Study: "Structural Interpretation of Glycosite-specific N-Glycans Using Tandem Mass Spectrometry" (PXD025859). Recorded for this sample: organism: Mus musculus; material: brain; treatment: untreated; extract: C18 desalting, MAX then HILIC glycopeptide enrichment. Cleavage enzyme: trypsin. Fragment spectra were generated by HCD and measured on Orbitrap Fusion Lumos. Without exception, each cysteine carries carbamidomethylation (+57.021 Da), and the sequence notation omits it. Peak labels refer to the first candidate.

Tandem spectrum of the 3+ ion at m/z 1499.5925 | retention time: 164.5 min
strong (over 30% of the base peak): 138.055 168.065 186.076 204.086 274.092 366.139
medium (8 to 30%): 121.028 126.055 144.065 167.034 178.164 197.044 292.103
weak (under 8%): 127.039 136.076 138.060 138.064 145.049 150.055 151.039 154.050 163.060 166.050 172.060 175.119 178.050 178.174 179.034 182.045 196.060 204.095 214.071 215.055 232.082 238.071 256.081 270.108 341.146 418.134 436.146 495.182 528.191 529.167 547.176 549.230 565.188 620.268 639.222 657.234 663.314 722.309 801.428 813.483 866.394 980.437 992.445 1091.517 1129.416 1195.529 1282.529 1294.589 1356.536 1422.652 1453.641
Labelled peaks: none
Leading candidate: not identified
Observed mass: 4495.756 Da